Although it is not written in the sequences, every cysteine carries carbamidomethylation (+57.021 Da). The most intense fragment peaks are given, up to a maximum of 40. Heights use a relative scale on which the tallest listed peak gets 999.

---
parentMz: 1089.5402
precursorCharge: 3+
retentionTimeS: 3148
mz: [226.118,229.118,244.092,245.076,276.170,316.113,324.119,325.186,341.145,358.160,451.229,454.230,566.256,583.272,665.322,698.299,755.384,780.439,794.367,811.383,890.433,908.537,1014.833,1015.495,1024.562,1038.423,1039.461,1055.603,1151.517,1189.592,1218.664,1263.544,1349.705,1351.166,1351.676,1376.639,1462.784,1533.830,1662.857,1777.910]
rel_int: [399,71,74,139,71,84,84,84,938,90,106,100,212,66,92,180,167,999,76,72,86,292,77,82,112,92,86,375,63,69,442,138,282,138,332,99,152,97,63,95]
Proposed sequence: GPAPQDPNLEEDIIDEALMYFKPLTFFR (99%)
Modifications: none | Molecular formula: C151H224N34O45S | Explained intensity: 87% | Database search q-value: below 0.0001 | Source protein: Actin-related protein 2/3 complex subunit 3 (EmuJ_000456000, A0A068XY23) | Protein's organism: Echinococcus multilocularis | Neutral mass: 3265.599 Da
Interpreted peaks: 780.439 y_6, 908.537 y_7, 1055.603 y_8, 1218.664 y_9, 1349.705 y_10, 1462.784 y_11, 1533.830 y_12, 1662.857 y_13, 1777.910 y_14, 1351.166 y_22(2+), 226.118 b_3, 451.229 b_5, 566.256 b_6, 890.433 b_9, 1263.544 b_12, 1376.639 b_13, 229.118 internal DI, 244.092 internal QD, 245.076 internal ED, 276.170 internal FK, 316.113 internal DEA, 325.186 internal PNL, 341.145 internal PQD, 358.160 internal EDI, 454.230 internal PNLE, 583.272 internal PNLEE, 665.322 internal PQDPNL, 698.299 internal PNLEED, 1351.676 y_22(2+) M+1

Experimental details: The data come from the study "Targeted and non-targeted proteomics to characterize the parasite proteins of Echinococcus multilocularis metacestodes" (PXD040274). Species of origin: Echinococcus multilocularis. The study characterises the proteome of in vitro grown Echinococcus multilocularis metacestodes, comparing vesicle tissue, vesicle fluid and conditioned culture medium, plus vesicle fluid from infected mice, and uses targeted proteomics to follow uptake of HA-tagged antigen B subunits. Experimental condition: material: metacestode vesicle tissue; method: nanoLC C18, Q Exactive, data-dependent label-free. The proteins had been digested by trypsin. Fragmentation by HCD.